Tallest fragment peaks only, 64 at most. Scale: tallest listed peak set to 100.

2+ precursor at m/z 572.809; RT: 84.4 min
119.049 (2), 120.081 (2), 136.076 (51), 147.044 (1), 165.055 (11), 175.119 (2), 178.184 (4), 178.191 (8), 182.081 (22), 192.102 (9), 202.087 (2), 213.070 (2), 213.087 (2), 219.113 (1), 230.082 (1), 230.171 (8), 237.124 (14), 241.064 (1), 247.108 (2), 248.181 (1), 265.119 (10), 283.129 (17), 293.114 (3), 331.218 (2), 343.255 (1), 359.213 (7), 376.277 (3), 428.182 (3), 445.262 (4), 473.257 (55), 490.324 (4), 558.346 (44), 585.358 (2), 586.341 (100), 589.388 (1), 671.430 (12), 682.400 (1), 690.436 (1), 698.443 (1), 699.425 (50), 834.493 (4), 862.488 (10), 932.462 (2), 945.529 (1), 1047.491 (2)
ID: (tmt)-ENLIYTY
ID confidence: very strong, 99%
Matched intensity: 82%
Order not fixed by the main ion series: none
Fragment annotation:
* 182.081 = y(1)
* 283.129 = y(2)
* 359.213 = b(1)
* 473.257 = b(2)
* 586.341 = b(3)
* 699.425 = b(4)
* 862.488 = b(5)
* 265.119 = y(2)-H2O
* 428.182 = y(3)-H2O
* 682.400 = b(4)-NH3
* 945.529 = b(6)-H2O
* 331.218 = a(1)
* 445.262 = a(2)
* 558.346 = a(3)
* 671.430 = a(4)
* 834.493 = a(5)
* 136.076 = Y immonium
* 230.171 = whole tag

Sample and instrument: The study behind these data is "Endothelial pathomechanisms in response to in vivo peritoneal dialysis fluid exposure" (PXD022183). In terms of species, the sample is from Homo sapiens. Enzyme used for proteolysis: trypsin. Run on Q Exactive, fragmented with HCD.